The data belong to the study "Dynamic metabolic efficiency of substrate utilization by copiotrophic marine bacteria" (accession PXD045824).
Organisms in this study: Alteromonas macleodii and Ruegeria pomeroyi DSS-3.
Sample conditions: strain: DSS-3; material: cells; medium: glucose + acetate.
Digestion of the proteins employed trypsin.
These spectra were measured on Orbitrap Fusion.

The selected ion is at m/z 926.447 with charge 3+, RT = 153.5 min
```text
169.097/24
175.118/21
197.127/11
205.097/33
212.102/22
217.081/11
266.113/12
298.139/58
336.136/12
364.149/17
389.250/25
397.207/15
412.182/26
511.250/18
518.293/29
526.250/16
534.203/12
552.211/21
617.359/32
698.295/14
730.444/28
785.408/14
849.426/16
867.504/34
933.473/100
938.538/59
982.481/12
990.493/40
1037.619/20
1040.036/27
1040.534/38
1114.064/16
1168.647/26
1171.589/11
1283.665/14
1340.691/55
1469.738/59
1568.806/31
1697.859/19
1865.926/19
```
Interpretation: FGMTDFVNPAEVEGDMVAHLVELTR (99%)
PTMs: none | Chemical formula: C122H189N31O39S2 | Explained intensity: 88% | Bonds covered: 19 of 24 | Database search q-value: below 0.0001 | Observed mass: 2776.319 Da | Order not fixed by the main ion series: F1-G2, T4-D5, P9-A10, M16-V17, L23-T24
Peak assignments:
```text
169.097/24 = internal PA
175.118/21 = y1
197.127/11 = ?
205.097/33 = b2
212.102/22 = internal NP
217.081/11 = internal TD
266.113/12 = ?
298.139/58 = internal PAE
336.136/12 = b3
364.149/17 = internal TDF
389.250/25 = y3
397.207/15 = internal PAEV
412.182/26 = internal NPAE
511.250/18 = ?
518.293/29 = y4
526.250/16 = internal PAEVE
534.203/12 = b5-H2O
552.211/21 = b5
617.359/32 = y5
698.295/14 = ?
730.444/28 = y6
785.408/14 = ?
849.426/16 = y15²⁺
867.504/34 = y7
933.473/100 = y17²⁺
938.538/59 = y8
982.481/12 = ?
990.493/40 = y18²⁺
1037.619/20 = ?
1040.036/27 = y19²⁺
1040.534/38 = y19²⁺ M+1
1114.064/16 = ?
1168.647/26 = y10
1171.589/11 = ?
1283.665/14 = y11
1340.691/55 = y12
1469.738/59 = y13
1568.806/31 = y14
1697.859/19 = y15
1865.926/19 = y17
```